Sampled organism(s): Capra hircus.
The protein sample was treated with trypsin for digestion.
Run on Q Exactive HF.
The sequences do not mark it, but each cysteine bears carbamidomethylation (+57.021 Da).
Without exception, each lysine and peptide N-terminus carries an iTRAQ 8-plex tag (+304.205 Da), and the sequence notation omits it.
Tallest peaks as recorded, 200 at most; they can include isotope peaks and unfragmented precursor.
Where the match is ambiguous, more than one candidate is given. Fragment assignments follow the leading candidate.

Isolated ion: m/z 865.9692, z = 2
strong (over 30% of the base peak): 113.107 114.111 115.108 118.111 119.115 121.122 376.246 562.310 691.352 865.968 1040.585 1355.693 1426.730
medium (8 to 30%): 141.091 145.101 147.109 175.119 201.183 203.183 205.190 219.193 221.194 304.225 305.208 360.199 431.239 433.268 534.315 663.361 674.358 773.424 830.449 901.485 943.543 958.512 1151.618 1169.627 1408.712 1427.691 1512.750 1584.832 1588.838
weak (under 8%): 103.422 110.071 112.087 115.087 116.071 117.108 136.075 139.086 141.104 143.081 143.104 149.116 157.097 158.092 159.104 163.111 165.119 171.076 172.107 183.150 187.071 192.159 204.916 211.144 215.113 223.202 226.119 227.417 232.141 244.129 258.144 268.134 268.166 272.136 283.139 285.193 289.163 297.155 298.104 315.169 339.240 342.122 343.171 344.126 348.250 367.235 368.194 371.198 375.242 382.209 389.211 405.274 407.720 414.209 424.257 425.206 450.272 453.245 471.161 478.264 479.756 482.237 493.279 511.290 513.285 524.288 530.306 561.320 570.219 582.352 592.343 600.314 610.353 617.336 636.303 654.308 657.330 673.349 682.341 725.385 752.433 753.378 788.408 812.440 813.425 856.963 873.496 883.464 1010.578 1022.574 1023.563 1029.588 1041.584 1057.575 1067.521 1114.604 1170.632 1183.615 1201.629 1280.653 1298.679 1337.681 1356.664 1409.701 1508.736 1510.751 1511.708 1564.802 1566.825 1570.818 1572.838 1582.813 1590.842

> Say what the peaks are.
175.119 (y1), 232.141 (y2), 289.163 (y3), 360.199 (y4), 431.239 (y5), 530.306 (y6), 617.336 (y7), 674.358 (y8), 773.424 (y9), 830.449 (y10), 943.543 (y11), 1040.585 (y12), 1169.627 (y13), 1298.679 (y14), 1355.693 (y15), 376.246 (b1), 433.268 (b2), 562.310 (b3), 691.352 (b4), 788.408 (b5), 901.485 (b6), 958.512 (b7), 1057.575 (b8), 1114.604 (b9), 1201.629 (b10), 158.092 (y1-NH3), 215.113 (y2-NH3), 272.136 (y3-NH3), 343.171 (y4-NH3), 414.209 (y5-NH3), 513.285 (y6-NH3), 600.314 (y7-NH3), 657.330 (y8-NH3), 812.440 (y10-H2O), 813.425 (y10-NH3), 1022.574 (y12-H2O), 1023.563 (y12-NH3), 1151.618 (y13-H2O), 1280.653 (y14-H2O), 1337.681 (y15-H2O), 673.349 (b4-H2O), 1183.615 (b10-H2O), 348.250 (a1), 405.274 (a2), 534.315 (a3), 663.361 (a4), 873.496 (a6), 1029.588 (a8), 856.963 (parent-H2O++), 865.968 (parent++), 115.087 (internal AA-CO), 143.081 (internal AA), 157.097 (internal GV), 183.150 (internal PL-CO), 187.071 (internal GE), 211.144 (internal PL), 226.119 (internal VGS-H2O), 244.129 (internal VGS), 258.144 (internal SVA), 268.166 (internal PLG), 367.235 (internal PLGV), 424.257 (internal PLGVG), 511.290 (internal PLGVGS), 112.087 (imm(R-NH3)), 113.107 (reporter), 114.111 (reporter), 115.108 (reporter), 117.108 (reporter), 118.111 (reporter), 119.115 (reporter), 121.122 (reporter), 1041.584 (y12 13C), 1170.632 (y13 13C)

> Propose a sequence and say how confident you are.
AGEEPLGVGSVAAGGR (very high)

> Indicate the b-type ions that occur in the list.
b1, b2, b3, b4, b5, b6, b7, b8, b9 and b10.

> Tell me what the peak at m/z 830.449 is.
m/z 830.449 is due to y10, that is, the last 10 residues (GVGSVAAGGR), charge 1+.

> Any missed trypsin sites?
Zero.

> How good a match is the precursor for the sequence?
That is an error of -1.6 ppm, since the calculated m/z is 865.9706.